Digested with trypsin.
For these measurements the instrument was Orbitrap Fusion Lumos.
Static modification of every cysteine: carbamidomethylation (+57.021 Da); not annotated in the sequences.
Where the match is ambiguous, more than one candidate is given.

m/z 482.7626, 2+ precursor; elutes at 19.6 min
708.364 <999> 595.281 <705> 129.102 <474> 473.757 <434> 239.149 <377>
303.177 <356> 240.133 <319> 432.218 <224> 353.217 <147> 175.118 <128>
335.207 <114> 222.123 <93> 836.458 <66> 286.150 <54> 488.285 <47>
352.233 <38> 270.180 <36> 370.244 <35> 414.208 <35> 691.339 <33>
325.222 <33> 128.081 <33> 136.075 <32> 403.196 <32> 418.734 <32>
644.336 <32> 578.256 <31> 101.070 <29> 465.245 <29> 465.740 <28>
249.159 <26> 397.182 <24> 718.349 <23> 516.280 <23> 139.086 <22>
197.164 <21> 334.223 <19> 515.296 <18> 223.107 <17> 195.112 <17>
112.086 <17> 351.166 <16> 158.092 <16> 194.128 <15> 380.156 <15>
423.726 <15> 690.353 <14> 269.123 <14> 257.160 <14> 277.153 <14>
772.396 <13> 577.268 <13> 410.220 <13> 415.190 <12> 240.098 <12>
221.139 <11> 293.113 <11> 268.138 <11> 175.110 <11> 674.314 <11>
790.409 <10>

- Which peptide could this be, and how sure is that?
  QKLYEQR (prob. 99%)

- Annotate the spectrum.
  y5 = 708.364, y4 = 595.281, precursor-H2O 2+ = 473.757, b2-H2O = 239.149, y2 = 303.177, b2-NH3 = 240.133, y3 = 432.218, b3-NH3 = 353.217, y1 = 175.118, y6 = 836.458, y2-NH3 = 286.150, b3-H2O = 352.233, b3 = 370.244, y3-H2O = 414.208, y5-NH3 = 691.339, immonium Y = 136.075, y6 2+ = 418.734, b5-H2O = 644.336, y4-NH3 = 578.256, a1 = 101.070, internal LY-CO = 249.159, b4-NH3 = 516.280, b4-H2O = 515.296, immonium R-NH3 = 112.086, y1-NH3 = 158.092, y5-H2O = 690.353, b2 = 257.160, internal LY = 277.153, b6-H2O = 772.396, y4-H2O = 577.268, y6-NH3 2+ = 410.220, y3-NH3 = 415.190, internal YE = 293.113, b6 = 790.409

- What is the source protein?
  Outer membrane chaperone Skp (OmpH) (Fjoh_1689, A5FJA2), residues 301 to 307.

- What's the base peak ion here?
  Ion: y5. m/z: 708.364. Corresponds to the last 5 residues (LYEQR), charge 1+.

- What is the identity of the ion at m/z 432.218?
  You are looking at y3 at m/z 432.218, which corresponds to the last 3 residues (EQR), charge 1+.

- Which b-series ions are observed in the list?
  b2, b3 and b6.